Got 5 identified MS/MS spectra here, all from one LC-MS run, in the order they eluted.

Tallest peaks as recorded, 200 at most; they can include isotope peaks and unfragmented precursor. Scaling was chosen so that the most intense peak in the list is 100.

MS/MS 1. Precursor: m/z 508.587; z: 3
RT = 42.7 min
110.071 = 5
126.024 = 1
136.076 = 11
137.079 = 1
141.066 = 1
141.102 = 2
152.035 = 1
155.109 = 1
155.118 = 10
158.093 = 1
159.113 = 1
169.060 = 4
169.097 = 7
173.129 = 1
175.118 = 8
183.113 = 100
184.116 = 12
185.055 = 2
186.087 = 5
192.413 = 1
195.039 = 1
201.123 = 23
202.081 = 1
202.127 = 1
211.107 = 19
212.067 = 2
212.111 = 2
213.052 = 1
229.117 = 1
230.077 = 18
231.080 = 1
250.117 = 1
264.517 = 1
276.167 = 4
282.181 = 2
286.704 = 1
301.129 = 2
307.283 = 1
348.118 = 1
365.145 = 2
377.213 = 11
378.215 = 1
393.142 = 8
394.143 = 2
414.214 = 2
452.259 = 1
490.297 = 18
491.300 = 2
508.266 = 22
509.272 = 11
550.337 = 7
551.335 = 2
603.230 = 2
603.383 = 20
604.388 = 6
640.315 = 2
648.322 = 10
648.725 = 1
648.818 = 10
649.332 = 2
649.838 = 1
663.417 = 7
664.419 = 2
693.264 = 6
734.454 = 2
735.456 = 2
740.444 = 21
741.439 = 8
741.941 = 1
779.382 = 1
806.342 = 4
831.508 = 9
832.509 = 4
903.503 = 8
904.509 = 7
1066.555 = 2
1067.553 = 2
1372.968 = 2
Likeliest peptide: [Acetyl]-SVDNYYHLLTTR (prob. 0.99)
Calculated monoisotopic mass: 1522.7416 Da; Explained intensity: 47%; Cleavages seen: 9 of 11
Matched peaks:
ion	m/z
a2	201.123
y6	740.444
y5	603.383
b2-H2O	211.107
y4	490.297
int. DN	230.077
Imm-Y	136.076
y3	377.213
y10^2+ isotope	648.818
y10^2+	648.322
y7	903.503
int. DNY	393.142
y1	175.118
y7 isotope	904.509
y5 isotope	604.388
Imm-H	110.071
y2	276.167
int. YH	301.129
y4 isotope	491.300
int. DNY isotope	394.143
b2-H2O isotope	212.111
y8	1066.555
y8 isotope	1067.553
int. YHL	414.214
y7^2+	452.259
y3 isotope	378.215
a2 isotope	202.127
b2	229.117
int. DN isotope	231.080
Imm-Y isotope	137.079
int. DN-CO	202.081
y1-NH3	158.093

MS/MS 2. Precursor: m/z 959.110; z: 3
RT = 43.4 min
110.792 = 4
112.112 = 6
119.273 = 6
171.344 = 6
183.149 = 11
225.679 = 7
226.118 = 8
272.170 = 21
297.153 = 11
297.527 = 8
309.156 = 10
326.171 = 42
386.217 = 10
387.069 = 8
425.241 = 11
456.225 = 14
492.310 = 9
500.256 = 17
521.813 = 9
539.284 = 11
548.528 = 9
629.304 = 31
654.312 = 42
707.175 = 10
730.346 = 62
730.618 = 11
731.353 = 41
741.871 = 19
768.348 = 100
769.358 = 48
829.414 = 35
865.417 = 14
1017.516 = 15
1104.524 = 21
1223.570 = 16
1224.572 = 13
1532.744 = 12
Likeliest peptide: [Acetyl]-VADVNDNPPNFPQASYSTSVTENNPR (prob. 0.90)
Calculated monoisotopic mass: 2874.3056 Da; Explained intensity: 52%; Cleavages seen: 7 of 25
Matched peaks:
ion	m/z
y14-H2O^2+	768.348
y6	730.346
y6 isotope	731.353
y7	829.414
y5	629.304
y2	272.170
y10	1104.524
y4	500.256
int. PPNF	456.225
int. PQA	297.153
int. NPP	309.156
y3	386.217
int. PQ	226.118

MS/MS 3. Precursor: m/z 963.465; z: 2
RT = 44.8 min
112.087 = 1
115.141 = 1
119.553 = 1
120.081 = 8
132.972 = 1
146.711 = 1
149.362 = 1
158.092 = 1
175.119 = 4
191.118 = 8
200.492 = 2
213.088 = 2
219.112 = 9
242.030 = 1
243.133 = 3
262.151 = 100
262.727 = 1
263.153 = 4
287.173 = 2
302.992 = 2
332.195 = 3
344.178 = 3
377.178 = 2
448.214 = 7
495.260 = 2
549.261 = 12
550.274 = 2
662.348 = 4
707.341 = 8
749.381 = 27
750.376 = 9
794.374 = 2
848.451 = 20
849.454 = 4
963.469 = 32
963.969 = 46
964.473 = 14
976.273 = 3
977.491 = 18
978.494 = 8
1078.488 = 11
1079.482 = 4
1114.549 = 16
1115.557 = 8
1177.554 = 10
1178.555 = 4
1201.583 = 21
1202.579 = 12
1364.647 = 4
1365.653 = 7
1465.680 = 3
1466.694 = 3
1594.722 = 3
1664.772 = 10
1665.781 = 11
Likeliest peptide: AFLQ[Deamidated]TYSHEVSLTADSR (prob. 0.99)
Calculated monoisotopic mass: 1924.9167 Da; Explained intensity: 91%; Cleavages seen: 15 of 16
Matched peaks:
ion	m/z
y2	262.151
precursor^2+ isotope	963.969
precursor^2+	963.469
y7	749.381
y11	1201.583
y8	848.451
y9	977.491
y10	1114.549
precursor^2+ 2nd isotope	964.473
y11 isotope	1202.579
y5	549.261
b9	1078.488
b15 isotope	1665.781
b15	1664.772
b10	1177.554
b2	219.112
y10 isotope	1115.557
b6-H2O	707.341
Imm-F	120.081
y9 isotope	978.494
a2	191.118
y4	448.214
y8 isotope	849.454
b10 isotope	1178.555
y6	662.348
y12	1364.647
y1	175.119
y2 isotope	263.153
y13 isotope	1466.694
b3	332.195
y13	1465.680
y14	1594.722
int. LQ[Deamidated]	243.133
b7-H2O	794.374
y3	377.178
y1-NH3	158.092
Imm-R-NH3	112.087

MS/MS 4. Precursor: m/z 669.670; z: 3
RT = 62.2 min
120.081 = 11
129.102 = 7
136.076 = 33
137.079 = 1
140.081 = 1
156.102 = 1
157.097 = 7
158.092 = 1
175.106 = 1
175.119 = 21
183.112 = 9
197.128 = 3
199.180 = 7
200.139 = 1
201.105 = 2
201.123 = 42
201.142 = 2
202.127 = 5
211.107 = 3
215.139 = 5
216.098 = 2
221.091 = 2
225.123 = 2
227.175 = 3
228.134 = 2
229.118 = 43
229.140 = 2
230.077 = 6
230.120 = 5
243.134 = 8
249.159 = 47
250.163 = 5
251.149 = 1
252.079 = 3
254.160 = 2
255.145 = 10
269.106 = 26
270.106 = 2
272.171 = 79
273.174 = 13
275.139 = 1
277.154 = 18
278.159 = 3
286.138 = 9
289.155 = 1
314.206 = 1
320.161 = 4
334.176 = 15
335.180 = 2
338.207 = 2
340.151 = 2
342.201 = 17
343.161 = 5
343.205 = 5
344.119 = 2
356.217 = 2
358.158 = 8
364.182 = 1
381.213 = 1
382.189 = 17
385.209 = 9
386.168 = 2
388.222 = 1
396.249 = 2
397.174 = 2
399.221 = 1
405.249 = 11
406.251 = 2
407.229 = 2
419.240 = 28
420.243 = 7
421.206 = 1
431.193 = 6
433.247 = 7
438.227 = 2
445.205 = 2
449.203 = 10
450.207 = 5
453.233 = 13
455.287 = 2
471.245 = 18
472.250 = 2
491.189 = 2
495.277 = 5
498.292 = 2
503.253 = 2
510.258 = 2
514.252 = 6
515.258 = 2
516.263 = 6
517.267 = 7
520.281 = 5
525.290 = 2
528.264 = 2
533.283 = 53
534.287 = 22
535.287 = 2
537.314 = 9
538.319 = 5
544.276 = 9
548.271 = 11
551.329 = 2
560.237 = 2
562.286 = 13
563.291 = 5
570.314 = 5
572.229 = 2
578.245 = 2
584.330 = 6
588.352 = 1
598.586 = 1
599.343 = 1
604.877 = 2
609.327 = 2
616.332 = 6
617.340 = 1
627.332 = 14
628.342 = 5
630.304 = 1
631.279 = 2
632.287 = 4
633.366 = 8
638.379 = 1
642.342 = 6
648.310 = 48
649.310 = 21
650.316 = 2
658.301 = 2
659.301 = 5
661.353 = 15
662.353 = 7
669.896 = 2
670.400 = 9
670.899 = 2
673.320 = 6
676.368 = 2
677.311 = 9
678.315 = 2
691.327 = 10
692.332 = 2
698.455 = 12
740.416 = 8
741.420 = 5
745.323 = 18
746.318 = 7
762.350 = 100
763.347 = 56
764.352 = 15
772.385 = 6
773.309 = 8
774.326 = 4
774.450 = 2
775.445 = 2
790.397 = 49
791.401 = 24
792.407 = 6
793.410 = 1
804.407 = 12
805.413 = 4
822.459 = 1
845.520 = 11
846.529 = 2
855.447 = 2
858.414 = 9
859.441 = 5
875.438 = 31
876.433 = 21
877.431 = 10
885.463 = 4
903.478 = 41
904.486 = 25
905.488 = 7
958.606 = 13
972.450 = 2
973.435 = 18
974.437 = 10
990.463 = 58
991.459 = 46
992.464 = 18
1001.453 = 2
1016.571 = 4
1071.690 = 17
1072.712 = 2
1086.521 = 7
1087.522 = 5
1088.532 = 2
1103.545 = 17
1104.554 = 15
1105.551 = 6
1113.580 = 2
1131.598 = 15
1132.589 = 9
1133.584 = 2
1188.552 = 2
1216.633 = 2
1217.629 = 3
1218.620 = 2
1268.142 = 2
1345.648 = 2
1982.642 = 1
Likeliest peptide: IYGVEVEIIDINDNFPR as its M+1 isotope (prob. 0.90)
Calculated monoisotopic mass: 2005.0157 Da; Explained intensity: 77%; Cleavages seen: 15 of 16
Matched peaks:
ion	m/z
y6	762.350
y2	272.171
y8	990.463
y6 isotope	763.347
y4	533.283
b7	790.397
y5	648.310
a2	249.159
y8 isotope	991.459
int. VE	229.118
int. VE-CO	201.123
b8	903.478
Imm-Y	136.076
y7	875.438
y3	419.240
b8 isotope	904.486
b7 isotope	791.401
y4 isotope	534.287
y1	175.119
y5 isotope	649.310
y7 isotope	876.433
y6-NH3	745.323
y8 2nd isotope	992.464
b2	277.154
y8-NH3	973.435
int. EVEI	471.245
int. VEI	342.201
y9	1103.545
b10	1131.598
b6	661.353
y9 isotope	1104.554
b3	334.176
y6 2nd isotope	764.352
b5	562.286
y2 isotope	273.174
Imm-F	120.081
a4	405.249
y2-NH3	255.145
y7 2nd isotope	877.431
int. YGVE	449.203
y8-NH3 isotope	974.437
b5-H2O	544.276
y7-NH3	858.414
int. GVE	286.138
int. GVEV	385.209
int. EI	243.134
int. EVE	358.158
b4	433.247
b6 isotope	662.353
int. II-CO	199.180
int. GV	157.097
int. GV-CO	129.102
y3 isotope	420.243
y9-NH3	1086.521
b8 2nd isotope	905.488
b7-H2O	772.385
y9 2nd isotope	1105.551
b7 2nd isotope	792.407
int. ND	230.077
b5 isotope	563.291
int. DIN	343.161
y9-NH3 isotope	1087.522
int. VE-CO isotope	202.127
int. VE isotope	230.120
a2 isotope	250.163
int. EI-CO	215.139
int. VEI isotope	343.205
int. YGVE isotope	450.207
int. YGV	320.161
b8-H2O	885.463
b9	1016.571
y5-NH3 isotope	632.287
int. II	227.175
y10 isotope	1217.629
int. VE-H2O	211.107
b2 isotope	278.159
y10	1216.633
int. IN	228.134
int. NDN	344.119
y4 2nd isotope	535.287
y5-NH3	631.279
int. EVE-H2O	340.151
int. YG	221.091
int. NDNF	491.189
int. EVEI isotope	472.250
y2-H2O	254.160
int. EII	356.217
y5 2nd isotope	650.316
y9-NH3 2nd isotope	1088.532
b10-H2O	1113.580
int. VEII	455.287
int. EII-H2O	338.207
y8-H2O	972.450
a4 isotope	406.251
int. EI-H2O	225.123
b3 isotope	335.180
b7 3rd isotope	793.410
Imm-Y isotope	137.079
y1-NH3	158.092
int. IN-CO	200.139
y5-H2O	630.304

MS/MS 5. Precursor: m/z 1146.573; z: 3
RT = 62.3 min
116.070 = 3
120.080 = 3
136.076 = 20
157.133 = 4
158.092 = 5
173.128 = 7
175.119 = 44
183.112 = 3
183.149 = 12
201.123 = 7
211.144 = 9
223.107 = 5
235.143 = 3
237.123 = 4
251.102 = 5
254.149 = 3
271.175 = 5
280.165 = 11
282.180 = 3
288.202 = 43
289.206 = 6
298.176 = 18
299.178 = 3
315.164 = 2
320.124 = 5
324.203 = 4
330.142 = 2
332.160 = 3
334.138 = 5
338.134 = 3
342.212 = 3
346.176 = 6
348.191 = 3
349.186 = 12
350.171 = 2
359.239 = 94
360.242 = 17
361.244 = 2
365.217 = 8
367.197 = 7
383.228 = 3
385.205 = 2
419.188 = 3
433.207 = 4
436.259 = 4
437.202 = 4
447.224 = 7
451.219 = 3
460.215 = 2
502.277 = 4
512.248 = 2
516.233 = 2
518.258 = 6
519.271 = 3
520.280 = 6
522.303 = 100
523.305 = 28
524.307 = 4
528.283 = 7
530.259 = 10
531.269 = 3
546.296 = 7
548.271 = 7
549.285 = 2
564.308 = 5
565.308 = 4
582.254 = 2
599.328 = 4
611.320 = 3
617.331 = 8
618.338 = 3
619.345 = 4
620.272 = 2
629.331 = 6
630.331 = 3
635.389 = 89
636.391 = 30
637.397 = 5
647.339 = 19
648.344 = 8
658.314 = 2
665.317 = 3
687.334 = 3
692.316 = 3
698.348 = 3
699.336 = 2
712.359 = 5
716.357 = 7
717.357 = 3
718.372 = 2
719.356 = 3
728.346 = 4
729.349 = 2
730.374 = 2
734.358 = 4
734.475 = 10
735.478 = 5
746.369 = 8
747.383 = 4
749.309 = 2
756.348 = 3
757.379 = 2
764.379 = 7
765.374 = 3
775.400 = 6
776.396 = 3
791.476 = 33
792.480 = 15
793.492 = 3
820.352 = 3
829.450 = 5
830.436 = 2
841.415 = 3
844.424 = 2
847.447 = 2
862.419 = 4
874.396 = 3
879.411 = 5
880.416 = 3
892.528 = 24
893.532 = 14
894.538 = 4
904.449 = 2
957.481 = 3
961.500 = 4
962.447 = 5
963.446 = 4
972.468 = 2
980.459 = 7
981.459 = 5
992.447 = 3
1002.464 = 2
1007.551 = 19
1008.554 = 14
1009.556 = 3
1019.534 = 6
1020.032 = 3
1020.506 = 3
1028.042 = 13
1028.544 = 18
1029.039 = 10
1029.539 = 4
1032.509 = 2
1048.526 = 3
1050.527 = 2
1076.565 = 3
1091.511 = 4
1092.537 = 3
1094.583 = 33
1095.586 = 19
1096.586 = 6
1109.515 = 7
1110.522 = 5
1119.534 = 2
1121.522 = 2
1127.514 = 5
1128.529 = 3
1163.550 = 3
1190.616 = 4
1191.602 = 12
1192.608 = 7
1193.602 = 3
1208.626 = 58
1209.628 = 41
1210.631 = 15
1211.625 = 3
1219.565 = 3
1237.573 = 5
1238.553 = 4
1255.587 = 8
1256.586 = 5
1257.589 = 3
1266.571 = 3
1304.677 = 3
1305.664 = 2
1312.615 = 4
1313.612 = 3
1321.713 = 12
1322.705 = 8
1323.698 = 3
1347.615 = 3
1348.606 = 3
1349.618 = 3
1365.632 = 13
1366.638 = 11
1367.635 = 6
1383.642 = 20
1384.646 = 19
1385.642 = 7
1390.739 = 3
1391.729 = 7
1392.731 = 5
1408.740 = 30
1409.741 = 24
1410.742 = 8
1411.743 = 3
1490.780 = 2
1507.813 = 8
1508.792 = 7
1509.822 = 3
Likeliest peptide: VTYSLAEDTFQGAPLSSYVSINSDTGVLYALR (prob. 0.99)
Calculated monoisotopic mass: 3436.7038 Da; Explained intensity: 80%; Cleavages seen: 23 of 31
Matched peaks:
ion	m/z
y4	522.303
y3	359.239
y5	635.389
y11	1208.626
y1	175.119
y2	288.202
y11 isotope	1209.628
y10	1094.583
y7	791.476
y13	1408.740
y5 isotope	636.391
y4 isotope	523.305
y8	892.528
y13 isotope	1409.741
Imm-Y	136.076
b13	1383.642
int. PLSSYV	647.339
y9	1007.551
y10 isotope	1095.586
b13 isotope	1384.646
int. PLS	298.176
y19^2+ isotope	1028.544
y3 isotope	360.242
y11 2nd isotope	1210.631
y7 isotope	792.480
y9 isotope	1008.554
y8 isotope	893.532
b13-H2O	1365.632
y19^2+	1028.042
int. PL-CO	183.149
y11-NH3	1191.602
y12	1321.713
b13-H2O isotope	1366.638
int. PLS-H2O	280.165
y19^2+ 2nd isotope	1029.039
int. PL	211.144
y13 2nd isotope	1410.742
int. PLSSYV isotope	648.344
b11	1255.587
b7-H2O	746.369
y12 isotope	1322.705
b6-H2O	617.331
y14	1507.813
b10-H2O	1109.515
b13 2nd isotope	1385.642
int. PLSSY	548.271
b2	201.123
y13-NH3	1391.729
a2	173.128
b9	980.459
b5-H2O	546.296
b7	764.379
y11-NH3 isotope	1192.608
y2 isotope	289.206
y10 2nd isotope	1096.586
b13-H2O 2nd isotope	1367.635
b3-H2O	346.176
y19-NH3^2+	1019.534
b9 isotope	981.459
y13-NH3 isotope	1392.731
y5 2nd isotope	637.397
b11 isotope	1256.586
b11-H2O	1237.573
b5	564.308
b9-H2O	962.447
b10-H2O isotope	1110.522
y2-NH3	271.175
int. SSY-H2O	320.124
int. YS	251.102
b10	1127.514
y1-NH3	158.092
int. YS-CO	223.107
b8	879.411
b12	1312.615
y8 2nd isotope	894.538
y11-H2O	1190.616
y4 2nd isotope	524.307
y19^2+ 3rd isotope	1029.539
b4-H2O	433.207
b5 isotope	565.308
int. SSYV	437.202
b9-H2O isotope	963.446
b11-NH3	1238.553
int. PLS isotope	299.178
b8 isotope	880.416
y9 2nd isotope	1009.556
int. SYV-H2O	332.160
y11 3rd isotope	1211.625
Imm-F	120.080
y12 2nd isotope	1323.698
int. LYA	348.191
y3-NH3	342.212
y19-NH3^2+ isotope	1020.032
b2-H2O	183.112
y10-H2O	1076.565
b4	451.219
b12 isotope	1313.612
int. APL	282.180
b6-H2O isotope	618.338
int. SSY	338.134
y12-NH3	1304.677
y13 3rd isotope	1411.743
y13-H2O	1390.739
y11-NH3 2nd isotope	1193.602
b11 2nd isotope	1257.589
y3 2nd isotope	361.244
int. PLSS	385.205
y14-NH3	1490.780
int. SIN	315.164
int. SYV	350.171

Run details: Sample species: Homo sapiens. Proteolysis: trypsin. Which fragmentation method? HCD.